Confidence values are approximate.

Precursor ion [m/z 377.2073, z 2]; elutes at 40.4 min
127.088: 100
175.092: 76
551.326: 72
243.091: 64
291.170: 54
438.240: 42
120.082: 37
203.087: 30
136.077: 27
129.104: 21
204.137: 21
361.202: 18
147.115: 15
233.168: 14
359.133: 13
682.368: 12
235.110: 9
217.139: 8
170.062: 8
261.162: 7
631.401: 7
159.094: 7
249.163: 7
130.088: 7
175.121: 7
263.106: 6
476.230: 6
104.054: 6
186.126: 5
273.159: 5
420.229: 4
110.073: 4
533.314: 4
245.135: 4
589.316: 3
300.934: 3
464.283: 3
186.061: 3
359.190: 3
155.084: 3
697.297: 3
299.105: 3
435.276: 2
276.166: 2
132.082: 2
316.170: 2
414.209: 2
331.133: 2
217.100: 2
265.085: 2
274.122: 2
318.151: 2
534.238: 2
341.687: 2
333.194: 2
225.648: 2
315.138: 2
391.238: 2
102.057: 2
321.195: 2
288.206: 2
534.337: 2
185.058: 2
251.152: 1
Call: AMLFSGK
How sure: secure
Theoretical neutral mass: 752.3891 Da | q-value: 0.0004 | From protein: ABC transporter ATP-binding protein (KII88_01765, A0AB35FXC8) | Location: 414-420
Annotated peaks: y1 (147.115), y2 (204.137), y3 (291.170), y4 (438.240), y5 (551.326), y5++ (276.166), y6 (682.368), y6++ (341.687), b2 (203.087), b3 (316.170), y1-H2O (129.104), y1-NH3 (130.088), y2-H2O (186.126), y3-H2O (273.159), y4-H2O (420.229), y5-H2O (533.314), a2 (175.092), int. FS-H2O (217.100), int. ML-CO (217.139), int. LF-CO (233.168), int. FS (235.110), int. ML (245.135), int. LF (261.162), Imm-M (104.054), Imm-F (120.082)

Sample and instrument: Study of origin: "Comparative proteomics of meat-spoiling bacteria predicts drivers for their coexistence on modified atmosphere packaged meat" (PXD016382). The sample: material: bacterial cells; medium: meat simulation medium; time: exponential growth phase. Proteins were cut into peptides with trypsin. Fragmentation: HCD; instrument: Q Exactive HF-X.